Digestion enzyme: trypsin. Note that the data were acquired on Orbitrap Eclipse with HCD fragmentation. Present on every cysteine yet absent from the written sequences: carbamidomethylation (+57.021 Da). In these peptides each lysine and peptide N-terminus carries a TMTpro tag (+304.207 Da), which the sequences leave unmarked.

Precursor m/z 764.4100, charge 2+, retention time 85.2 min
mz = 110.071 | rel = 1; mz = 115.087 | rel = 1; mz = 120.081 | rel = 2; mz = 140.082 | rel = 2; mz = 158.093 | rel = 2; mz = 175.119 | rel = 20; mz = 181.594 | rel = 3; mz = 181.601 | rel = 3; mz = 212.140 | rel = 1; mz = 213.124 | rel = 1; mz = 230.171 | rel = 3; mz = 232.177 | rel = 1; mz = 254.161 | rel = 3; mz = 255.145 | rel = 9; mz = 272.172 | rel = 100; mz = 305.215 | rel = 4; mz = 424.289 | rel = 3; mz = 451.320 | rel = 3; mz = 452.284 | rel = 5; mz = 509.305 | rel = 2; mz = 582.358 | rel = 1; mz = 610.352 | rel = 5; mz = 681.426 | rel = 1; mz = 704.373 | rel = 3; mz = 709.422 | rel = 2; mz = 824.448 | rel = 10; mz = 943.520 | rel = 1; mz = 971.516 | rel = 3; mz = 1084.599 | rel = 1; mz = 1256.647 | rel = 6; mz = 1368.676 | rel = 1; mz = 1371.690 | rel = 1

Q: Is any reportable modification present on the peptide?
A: Nope.

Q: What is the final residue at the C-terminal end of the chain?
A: The residue is arginine (R).

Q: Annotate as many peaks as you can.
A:
175.119	y1
272.172	y2
704.373	y6
452.284	b1
509.305	b2
610.352	b3
709.422	b4
824.448	b5
971.516	b6
1084.599	b7
1256.647	b9
158.093	y1-NH3
254.161	y2-H2O
255.145	y2-NH3
424.289	a1
582.358	a3
681.426	a4
943.520	a6
120.081	imm. F
305.215	tag ion

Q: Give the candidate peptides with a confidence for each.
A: FGTVDFLGDPR
Assignment confidence: 99%
Other possibilities: none